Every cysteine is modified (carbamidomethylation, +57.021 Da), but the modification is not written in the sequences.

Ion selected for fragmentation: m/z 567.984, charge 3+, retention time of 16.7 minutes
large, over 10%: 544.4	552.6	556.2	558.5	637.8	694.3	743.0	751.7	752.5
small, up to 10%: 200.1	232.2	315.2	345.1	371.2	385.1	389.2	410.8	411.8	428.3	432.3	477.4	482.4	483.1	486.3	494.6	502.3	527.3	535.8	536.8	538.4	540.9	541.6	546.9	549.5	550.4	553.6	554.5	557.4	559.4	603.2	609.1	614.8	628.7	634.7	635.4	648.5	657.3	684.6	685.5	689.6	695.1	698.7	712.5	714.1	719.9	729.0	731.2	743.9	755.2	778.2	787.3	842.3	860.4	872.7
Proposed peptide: AKDLGTQKEQTIT[Formyl]IK (85%)
Modifications: formylation on T13; Molecular formula: C73H128N20O26; Theoretical neutral mass: 1700.9309 Da; From protein: Chaperone protein DnaK (dnaK, A0A2T5ILN3)
Matched peaks: 751.7 y13++, 558.5 y9++, 694.3 y12++, 743.0 y13-H2O++, 637.8 y11++, 544.4 y14+++, 550.4 b10++, 731.2 y6, 860.4 y7, 315.2 b3, 428.3 b4, 200.1 b2, 603.2 y5, 371.2 y3-H2O

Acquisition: Taxon: Trichococcus patagoniensis. Conditions of this sample: strain: DSM 18806T; material: cells; treatment: growth at 30 °C; extract: French press lysate, in-gel tryptic digest; fraction: gel slice a. Proteins were cut into peptides with trypsin. Precursors were fragmented using CID; instrument: LTQ Orbitrap. MS2 resolution: low (0.5 m/z tolerance).